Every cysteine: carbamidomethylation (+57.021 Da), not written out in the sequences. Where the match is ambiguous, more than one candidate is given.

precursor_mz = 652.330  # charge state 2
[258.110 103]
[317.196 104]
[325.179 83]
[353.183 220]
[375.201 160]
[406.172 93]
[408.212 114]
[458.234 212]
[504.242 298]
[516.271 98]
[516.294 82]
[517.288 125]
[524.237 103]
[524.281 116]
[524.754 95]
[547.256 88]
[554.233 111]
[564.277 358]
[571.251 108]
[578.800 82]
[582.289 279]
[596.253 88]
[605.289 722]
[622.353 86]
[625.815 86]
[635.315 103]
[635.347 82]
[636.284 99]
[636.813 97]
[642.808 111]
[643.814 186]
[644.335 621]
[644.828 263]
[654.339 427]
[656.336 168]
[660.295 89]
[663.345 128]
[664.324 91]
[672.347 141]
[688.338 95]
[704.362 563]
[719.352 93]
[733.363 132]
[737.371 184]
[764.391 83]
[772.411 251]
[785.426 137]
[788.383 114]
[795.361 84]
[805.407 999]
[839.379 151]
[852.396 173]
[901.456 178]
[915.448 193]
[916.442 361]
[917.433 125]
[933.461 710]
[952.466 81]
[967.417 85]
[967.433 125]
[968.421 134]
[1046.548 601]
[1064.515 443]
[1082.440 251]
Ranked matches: unidentified

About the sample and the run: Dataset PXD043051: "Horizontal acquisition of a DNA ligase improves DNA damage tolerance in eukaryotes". Taxonomy: Adineta vaga. Conditions of this sample: material: whole animal soluble protein extract. Digestion enzyme: trypsin. Measured on timsTOF Pro.